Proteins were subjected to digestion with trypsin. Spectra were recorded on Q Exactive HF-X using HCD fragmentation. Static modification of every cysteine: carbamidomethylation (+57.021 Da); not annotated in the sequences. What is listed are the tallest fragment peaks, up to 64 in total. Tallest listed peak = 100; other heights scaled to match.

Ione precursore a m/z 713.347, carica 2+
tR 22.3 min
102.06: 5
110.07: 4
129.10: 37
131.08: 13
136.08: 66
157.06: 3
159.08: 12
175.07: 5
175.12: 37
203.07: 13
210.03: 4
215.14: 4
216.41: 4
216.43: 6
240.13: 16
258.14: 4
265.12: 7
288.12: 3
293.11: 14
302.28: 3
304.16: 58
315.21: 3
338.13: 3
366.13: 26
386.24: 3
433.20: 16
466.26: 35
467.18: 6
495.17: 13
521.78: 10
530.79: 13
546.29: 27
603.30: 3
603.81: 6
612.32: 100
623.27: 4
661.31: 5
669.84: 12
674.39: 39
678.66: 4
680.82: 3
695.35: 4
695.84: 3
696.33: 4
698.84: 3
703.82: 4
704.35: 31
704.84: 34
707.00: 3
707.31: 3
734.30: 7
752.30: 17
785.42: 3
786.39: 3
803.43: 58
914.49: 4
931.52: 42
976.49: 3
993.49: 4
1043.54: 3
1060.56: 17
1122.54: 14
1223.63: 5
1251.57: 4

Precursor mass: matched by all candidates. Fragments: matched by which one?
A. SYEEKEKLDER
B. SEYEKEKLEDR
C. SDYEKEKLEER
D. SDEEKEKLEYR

Candidate C.

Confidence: secure
Fragment matches:
612.32: y(9)++
136.08: Y immonium
803.43: y(6)
304.16: y(2)
931.52: y(7)
674.39: y(5)
175.12: y(1)
466.26: y(7)++
704.84: p-NH3++
704.35: p-H2O++
546.29: y(4)
366.13: b(3)
752.30: b(6)
1060.56: y(8)
240.13: internal EK-H2O
433.20: y(3)
1122.54: b(9)
293.11: internal YE
530.79: y(8)++
203.07: b(2)
495.17: b(4)
669.84: y(10)++
521.78: y(8)-H2O++
734.30: b(6)-H2O
265.12: internal YE-CO
603.81: y(9)-NH3++
467.18: a(4)
175.07: a(2)
661.31: y(10)-NH3++
102.06: E immonium
1223.63: y(9)
993.49: b(8)
258.14: internal EK
623.27: b(5)
1251.57: b(10)
914.49: y(7)-NH3
785.42: y(6)-H2O
1043.54: y(8)-NH3
338.13: a(3)
386.24: internal KEK
786.39: y(6)-NH3